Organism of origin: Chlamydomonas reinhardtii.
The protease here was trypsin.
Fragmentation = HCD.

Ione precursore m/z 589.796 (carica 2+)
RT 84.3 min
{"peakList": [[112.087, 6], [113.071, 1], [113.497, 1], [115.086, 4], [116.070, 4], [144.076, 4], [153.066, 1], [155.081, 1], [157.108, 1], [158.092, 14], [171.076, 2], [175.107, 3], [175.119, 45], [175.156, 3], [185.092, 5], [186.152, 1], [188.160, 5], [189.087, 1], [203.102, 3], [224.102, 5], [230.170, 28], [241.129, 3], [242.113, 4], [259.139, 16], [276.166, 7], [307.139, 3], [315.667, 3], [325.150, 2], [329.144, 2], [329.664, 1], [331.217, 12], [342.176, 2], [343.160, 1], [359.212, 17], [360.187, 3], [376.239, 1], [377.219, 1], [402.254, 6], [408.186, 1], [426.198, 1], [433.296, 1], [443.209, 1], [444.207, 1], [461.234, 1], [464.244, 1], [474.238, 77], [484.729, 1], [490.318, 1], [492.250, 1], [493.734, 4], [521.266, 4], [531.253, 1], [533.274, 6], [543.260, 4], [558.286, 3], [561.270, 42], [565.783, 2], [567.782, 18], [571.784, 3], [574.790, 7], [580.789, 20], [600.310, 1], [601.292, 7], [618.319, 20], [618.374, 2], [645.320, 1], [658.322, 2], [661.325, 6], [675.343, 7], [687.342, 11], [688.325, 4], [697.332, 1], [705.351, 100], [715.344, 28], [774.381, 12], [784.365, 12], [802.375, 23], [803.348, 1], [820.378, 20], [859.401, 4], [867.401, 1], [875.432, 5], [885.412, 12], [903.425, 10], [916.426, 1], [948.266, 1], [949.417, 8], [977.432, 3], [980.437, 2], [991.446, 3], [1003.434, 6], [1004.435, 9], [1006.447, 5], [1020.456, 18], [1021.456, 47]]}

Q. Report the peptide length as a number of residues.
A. 9 amino acid residues.

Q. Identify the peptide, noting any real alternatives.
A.
#1 (+229.16)-EDSPGSTTR [high, 99%]

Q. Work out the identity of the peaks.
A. 175.12 (y1) | 276.17 (y2) | 464.24 (y4) | 521.27 (y5) | 618.32 (y6) | 705.35 (y7) | 820.38 (y8) | 359.21 (b1) | 474.24 (b2) | 561.27 (b3) | 658.32 (b4) | 715.34 (b5) | 802.38 (b6) | 903.43 (b7) | 157.11 (y1-H2O) | 158.09 (y1-NH3) | 259.14 (y2-NH3) | 360.19 (y3-NH3) | 600.31 (y6-H2O) | 601.29 (y6-NH3) | 687.34 (y7-H2O) | 688.33 (y7-NH3) | 803.35 (y8-NH3) | 543.26 (b3-H2O) | 697.33 (b5-H2O) | 784.37 (b6-H2O) | 885.41 (b7-H2O) | 331.22 (a1) | 533.27 (a3) | 774.38 (a6) | 875.43 (a7) | 580.79 (precursor-H2O^2) | 155.08 (int PG) | 171.08 (int ST-H2O) | 175.11 (int TT-CO) | 185.09 (int SP) | 189.09 (int ST) | 203.10 (int TT) | 224.10 (int SPG-H2O) | 242.11 (int SPG) | 329.14 (int SPGS) | 343.16 (int PGST) | 444.21 (int PGSTT) | 112.09 (imm. R-NH3) | 230.17 (intact tag)